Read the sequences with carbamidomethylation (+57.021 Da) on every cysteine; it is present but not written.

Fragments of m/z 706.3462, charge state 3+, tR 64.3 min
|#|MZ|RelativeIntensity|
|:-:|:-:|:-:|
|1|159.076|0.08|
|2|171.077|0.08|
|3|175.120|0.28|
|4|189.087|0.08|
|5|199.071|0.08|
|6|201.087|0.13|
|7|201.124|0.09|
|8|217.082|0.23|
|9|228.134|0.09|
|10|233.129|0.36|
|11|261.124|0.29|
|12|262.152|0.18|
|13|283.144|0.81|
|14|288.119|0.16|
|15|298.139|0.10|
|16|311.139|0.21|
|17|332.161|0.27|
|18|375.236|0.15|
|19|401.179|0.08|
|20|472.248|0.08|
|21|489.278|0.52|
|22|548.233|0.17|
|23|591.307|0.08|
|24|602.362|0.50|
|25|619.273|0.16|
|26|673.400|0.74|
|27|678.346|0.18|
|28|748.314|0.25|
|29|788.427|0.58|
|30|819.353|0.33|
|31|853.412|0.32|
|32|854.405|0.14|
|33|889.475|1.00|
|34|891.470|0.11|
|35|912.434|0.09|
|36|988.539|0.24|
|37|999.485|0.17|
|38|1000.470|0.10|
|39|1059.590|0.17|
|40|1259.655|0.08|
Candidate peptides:
1) FYPYASEAEAVTDALNLSR | 0.99
Chemical formula: C95H141N23O32; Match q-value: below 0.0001; Precursor neutral mass: 2116.017 Da
What each peak is: 175.12 [y1]; 262.15 [y2]; 375.24 [y3]; 489.28 [y4]; 602.36 [y5]; 673.40 [y6]; 788.43 [y7]; 889.48 [y8]; 988.54 [y9]; 1059.59 [y10]; 1259.66 [y12]; 311.14 [b2]; 472.25 [y4-17]; 283.14 [a2]; 159.08 [internal AS]; 189.09 [internal SE-28]; 199.07 [internal SE-18]; 201.09 [internal EA]; 201.12 [internal VT]; 217.08 [internal SE]; 228.13 [internal LN]; 233.13 [internal YP-28]; 261.12 [internal YP]; 288.12 [internal ASE]; 332.16 [internal PYA]; 548.23 [internal PYASE]; 619.27 [internal PYASEA]

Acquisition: The sample is from Streptomyces peucetius subsp. caesius. The protein sample was treated with trypsin for digestion. Spectra from Q Exactive HF, fragmentation method HCD.